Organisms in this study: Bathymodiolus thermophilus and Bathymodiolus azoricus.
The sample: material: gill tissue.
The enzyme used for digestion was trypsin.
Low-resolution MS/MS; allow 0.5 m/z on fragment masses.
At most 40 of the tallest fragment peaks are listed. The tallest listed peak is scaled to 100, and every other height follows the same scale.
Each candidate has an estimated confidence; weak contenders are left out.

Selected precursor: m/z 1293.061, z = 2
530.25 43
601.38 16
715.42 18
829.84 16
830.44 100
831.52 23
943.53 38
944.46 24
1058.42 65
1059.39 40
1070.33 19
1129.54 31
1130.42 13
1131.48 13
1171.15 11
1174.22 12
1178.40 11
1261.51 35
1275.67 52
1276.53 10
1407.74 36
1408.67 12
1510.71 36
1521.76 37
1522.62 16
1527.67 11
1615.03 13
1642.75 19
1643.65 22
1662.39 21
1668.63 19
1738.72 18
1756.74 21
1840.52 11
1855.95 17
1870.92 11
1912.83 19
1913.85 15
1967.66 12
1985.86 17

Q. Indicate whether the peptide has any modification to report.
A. Yes, the peptide carries oxidation on M2.

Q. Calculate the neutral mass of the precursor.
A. In daltons, 2584.107, from (m/z − 1.00728) × 2.

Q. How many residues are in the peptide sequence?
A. The peptide has 23 residues.

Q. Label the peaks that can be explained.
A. 530.25 -> y4 | 601.38 -> y5 | 715.42 -> y6 | 830.44 -> y7 | 831.52 -> y7 isotope | 943.53 -> y8 | 944.46 -> y8 isotope | 1058.42 -> y9 | 1059.39 -> y9 isotope | 1070.33 -> y19^2+ | 1129.54 -> y10 | 1130.42 -> y10 isotope | 1275.67 -> b12-H2O or y11-NH3 | 1407.74 -> y12 | 1408.67 -> y12 isotope | 1510.71 -> b14-NH3 | 1521.76 -> y13 | 1522.62 -> y13 isotope | 1527.67 -> b14 | 1642.75 -> b15 | 1643.65 -> b15 isotope | 1738.72 -> b16-NH3 | 1870.92 -> b17

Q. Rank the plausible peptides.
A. VM(ox)AEINGGEFNDYADIDNAPEER
Conf.: 99%